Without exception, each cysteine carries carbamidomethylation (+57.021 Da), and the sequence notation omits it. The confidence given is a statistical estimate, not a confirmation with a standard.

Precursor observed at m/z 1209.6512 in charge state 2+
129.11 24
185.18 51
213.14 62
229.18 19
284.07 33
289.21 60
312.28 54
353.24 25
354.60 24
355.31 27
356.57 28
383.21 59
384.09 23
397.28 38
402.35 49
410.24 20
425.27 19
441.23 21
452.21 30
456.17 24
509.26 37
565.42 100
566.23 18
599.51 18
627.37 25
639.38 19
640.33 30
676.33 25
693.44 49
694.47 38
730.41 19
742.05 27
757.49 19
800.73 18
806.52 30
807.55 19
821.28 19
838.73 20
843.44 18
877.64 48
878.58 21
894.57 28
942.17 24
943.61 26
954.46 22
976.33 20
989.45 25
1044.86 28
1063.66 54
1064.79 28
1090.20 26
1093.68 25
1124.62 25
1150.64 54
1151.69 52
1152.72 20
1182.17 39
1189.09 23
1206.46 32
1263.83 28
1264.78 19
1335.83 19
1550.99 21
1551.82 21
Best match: LVVALSGVESEAISGEALQYLNR (prob. 0.99)
Mods: none
Elemental formula: C106H176N28O36
Intensity explained: 44%
Bonds covered: 12 of 22
Protein's organism: Methylorubrum extorquens
Neutral mass: 2417.288 Da
Order not fixed by the main ion series: L1-V2, L5-G7, V8-A12, G15-E16, Q19-Y20, N22-R23
Labelled peaks:
y2 289.21
y3 402.35
y5 693.44
y6 806.52
y7 877.64
y9 1063.66
y10 1150.64
y11 1263.83
b2 213.14
b3 312.28
b4 383.21
b7 640.33
y5-NH3 676.33
a2 185.18
a4 355.31
y4 or b6-H2O 565.42
y6 isotope 807.55
y7 isotope 878.58
y9 isotope 1064.79
y11 isotope 1264.78

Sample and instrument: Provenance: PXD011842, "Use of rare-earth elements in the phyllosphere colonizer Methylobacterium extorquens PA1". Sample source (organism): Methylorubrum extorquens PA1. Recorded for this sample: strain: PA1; material: bacterial cells. Digestion: trypsin. Fragmentation was carried out by HCD, with Orbitrap Fusion as the instrument. Low-resolution MS/MS; allow 0.5 m/z on fragment masses.